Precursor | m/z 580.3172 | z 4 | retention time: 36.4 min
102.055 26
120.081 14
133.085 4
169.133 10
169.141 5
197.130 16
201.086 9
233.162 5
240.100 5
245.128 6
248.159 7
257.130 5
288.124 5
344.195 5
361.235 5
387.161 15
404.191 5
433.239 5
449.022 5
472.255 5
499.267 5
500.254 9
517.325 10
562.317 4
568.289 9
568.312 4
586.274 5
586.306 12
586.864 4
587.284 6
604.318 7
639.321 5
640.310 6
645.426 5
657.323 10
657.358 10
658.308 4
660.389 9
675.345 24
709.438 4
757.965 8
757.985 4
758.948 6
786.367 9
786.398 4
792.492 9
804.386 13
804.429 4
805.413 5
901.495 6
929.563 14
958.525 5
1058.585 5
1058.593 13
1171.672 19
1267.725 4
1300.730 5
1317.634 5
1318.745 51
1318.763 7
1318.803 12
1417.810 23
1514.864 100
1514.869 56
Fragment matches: y(2) +TK 248.16; y(5) +GVL 517.33; y(6) +K 645.43; y(7) +F 792.49; y(8) +H 929.56; y(9) +E 1058.59; y(10) +I 1171.67; y(11) +F 1318.75; y(12) +V 1417.81; y(13) +P 1514.87; y(16)++ +SAE 901.50; b(3) +QQF 404.19; b(6) +LSA 675.35; b(7) +E 804.39; y(11)-H2O 1300.73; b(2)-NH3 240.10; b(3)-NH3 387.16; b(4)-H2O 499.27; b(4)-NH3 500.25; b(5)-NH3 587.28; b(6)-H2O 657.32; b(6)-NH3 658.31; b(7)-H2O 786.37; internal AE 201.09; internal PVF 344.20; Imm-E 102.06; Imm-F 120.08
First choice: QQFLSAEPVFIEHFKGVLTK (confident, 99%)
Elemental formula: C110H168N26O29 | Matched intensity: 54% | Bond coverage: 13 of 19 | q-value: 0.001 | Neutral mass: 2317.240 Da

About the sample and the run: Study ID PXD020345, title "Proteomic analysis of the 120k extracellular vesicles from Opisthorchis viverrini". Derived from Opisthorchis viverrini. Vesicles from adult fluke culture medium purified by ultracentrifugation and an iodixanol gradient; trypsin shaving, sonication cargo release, Triton/SDS membrane solubilisation; in-gel digestion (5 slices); Eksigent nanoLC C18, TripleTOF 6600, positive mode, information-dependent acquisition. The sample: material: 120k extracellular vesicles from adult worm excretory/secretory products; medium: RPMI 1640 with 1% glucose; extract: surface peptides (trypsin shaving). The digest was prepared with trypsin. Instrument of acquisition: TripleTOF 6600.